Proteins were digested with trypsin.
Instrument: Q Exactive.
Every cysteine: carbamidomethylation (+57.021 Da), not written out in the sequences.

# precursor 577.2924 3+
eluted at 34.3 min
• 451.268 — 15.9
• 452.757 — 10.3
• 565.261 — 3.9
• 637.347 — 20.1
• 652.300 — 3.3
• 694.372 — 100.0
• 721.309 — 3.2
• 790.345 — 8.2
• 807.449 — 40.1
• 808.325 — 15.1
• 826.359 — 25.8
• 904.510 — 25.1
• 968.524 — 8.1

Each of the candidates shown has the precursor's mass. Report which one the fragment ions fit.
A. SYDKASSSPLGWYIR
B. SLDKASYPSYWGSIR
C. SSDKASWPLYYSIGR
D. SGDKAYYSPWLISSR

(A)
Matched b and y fragment ions: 9 for A, 0 for B, 1 for C and 0 for D.

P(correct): 99%
Fragment annotation: 451.268 -> y3+ | 637.347 -> y4+ | 694.372 -> y5+ | 807.449 -> y6+ | 904.510 -> y7+ | 452.757 -> y7++ | 565.261 -> b5+ | 652.300 -> b6+ | 826.359 -> b8+ | 721.309 -> b7-H2O+